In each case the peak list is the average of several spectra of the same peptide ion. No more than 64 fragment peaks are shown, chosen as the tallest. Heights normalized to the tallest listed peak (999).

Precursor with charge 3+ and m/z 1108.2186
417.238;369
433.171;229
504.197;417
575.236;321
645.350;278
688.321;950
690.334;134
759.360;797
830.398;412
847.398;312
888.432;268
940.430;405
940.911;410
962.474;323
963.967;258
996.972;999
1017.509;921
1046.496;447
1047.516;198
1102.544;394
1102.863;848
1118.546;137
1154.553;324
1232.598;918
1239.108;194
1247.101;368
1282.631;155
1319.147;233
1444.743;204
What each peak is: y3 +LER at 417.238, y5 +DL at 645.350, y7 +SD at 847.398, y9 +GI at 1017.509, y10 +T at 1118.546, y11 +N at 1232.598, y13 +LV at 1444.743, y17²⁺ at 962.474, y22²⁺ at 1247.101, y23²⁺ +A at 1282.631, b4 at 433.171, b5 +A at 504.197, b6 +A at 575.236, b7 +L at 688.321, b8 +A at 759.360, b9 +A at 830.398, precursor-NH3³⁺ at 1102.544, precursor-NH3³⁺ M+1 at 1102.863
Best candidate: AETMAALAAGFEHVGFFQLVNTGISDDLLER
Match confidence: 0.90
Competing matches: none in contention
Modified residues: none
Calculated mass: 3321.6340 Da
Cleavages seen: 14 of 30

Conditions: Organism of origin: Zea mays. Fragmentation mode: CID.